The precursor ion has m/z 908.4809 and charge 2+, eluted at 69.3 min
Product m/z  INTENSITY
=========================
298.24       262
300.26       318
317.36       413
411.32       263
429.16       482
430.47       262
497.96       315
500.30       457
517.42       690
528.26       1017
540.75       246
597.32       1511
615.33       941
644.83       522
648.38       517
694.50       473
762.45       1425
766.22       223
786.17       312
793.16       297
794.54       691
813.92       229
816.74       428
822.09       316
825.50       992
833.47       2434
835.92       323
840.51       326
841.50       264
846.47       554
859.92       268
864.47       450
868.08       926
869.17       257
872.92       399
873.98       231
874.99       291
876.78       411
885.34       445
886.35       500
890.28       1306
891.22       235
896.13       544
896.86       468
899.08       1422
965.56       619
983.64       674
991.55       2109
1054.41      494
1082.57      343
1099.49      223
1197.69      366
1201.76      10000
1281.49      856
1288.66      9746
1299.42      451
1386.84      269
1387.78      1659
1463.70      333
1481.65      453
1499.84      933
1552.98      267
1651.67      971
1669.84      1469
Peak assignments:
317.36 y3
430.47 y4
517.42 y5
648.38 y6
762.45 y7
833.47 y8
991.55 y10
1201.76 y12
1288.66 y13
644.83 y13++
1387.78 y14
794.54 y16++
429.16 b4
528.26 b5
615.33 b6
825.50 b8
983.64 b10
1669.84 b17
411.32 b4-H2O
597.32 b6-H2O
965.56 b10-H2O
1281.49 b13-H2O
1499.84 b15 or y15-NH3
Top hit: EVAEVSPLSAANMSIAVK
Conf.: confident
Calculated monoisotopic mass: 1814.9448 Da
Precursor mass error: +1.3 ppm
Bonds covered: 12 of 17
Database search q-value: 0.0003

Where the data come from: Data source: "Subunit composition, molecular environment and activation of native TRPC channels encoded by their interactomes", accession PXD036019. The study covers Mus musculus and Rattus norvegicus. The sample: material: brain plasma membrane-enriched fraction; extract: solubilised in ComplexioLyte CL-91. Digestion of the proteins employed trypsin. Fragment m/z values are accurate only to about 0.5.